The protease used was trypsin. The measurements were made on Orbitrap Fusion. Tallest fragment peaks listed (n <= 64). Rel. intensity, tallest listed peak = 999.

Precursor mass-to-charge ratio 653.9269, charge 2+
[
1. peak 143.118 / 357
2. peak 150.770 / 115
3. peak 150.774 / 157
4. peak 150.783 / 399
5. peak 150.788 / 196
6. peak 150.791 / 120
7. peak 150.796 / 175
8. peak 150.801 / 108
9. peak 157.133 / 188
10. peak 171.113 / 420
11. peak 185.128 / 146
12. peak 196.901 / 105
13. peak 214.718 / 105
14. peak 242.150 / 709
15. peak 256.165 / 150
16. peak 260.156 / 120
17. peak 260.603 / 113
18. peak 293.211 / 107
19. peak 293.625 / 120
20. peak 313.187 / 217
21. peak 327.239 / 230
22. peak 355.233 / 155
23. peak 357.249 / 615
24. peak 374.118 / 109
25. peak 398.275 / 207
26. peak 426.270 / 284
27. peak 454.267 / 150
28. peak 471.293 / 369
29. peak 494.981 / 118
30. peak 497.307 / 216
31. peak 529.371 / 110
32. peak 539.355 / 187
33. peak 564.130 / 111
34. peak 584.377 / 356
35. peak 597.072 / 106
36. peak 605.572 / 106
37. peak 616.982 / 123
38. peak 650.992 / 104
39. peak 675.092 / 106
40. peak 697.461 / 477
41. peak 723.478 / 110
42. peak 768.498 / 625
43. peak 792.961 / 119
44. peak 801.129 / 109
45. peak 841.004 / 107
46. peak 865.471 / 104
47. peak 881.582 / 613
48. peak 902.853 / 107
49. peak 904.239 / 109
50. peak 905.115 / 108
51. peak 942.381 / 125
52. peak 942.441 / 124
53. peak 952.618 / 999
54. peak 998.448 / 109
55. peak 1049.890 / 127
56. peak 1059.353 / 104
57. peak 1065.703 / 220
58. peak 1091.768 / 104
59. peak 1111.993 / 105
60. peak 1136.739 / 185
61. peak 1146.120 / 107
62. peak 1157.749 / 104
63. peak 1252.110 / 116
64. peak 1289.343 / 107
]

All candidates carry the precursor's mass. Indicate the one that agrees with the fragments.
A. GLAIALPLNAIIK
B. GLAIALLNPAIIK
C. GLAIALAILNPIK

(C)

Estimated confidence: firm
Peak labels:
357.249,y3
471.293,y4
584.377,y5
697.461,y6
768.498,y7
881.582,y8
952.618,y9
1065.703,y10
1136.739,y11
171.113,b2
242.150,b3
355.233,b4
426.270,b5
539.355,b6
723.478,b8
454.267,y4-NH3
143.118,a2
327.239,a4
398.275,a5
157.133,int LA-CO
185.128,int LA
256.165,int AIA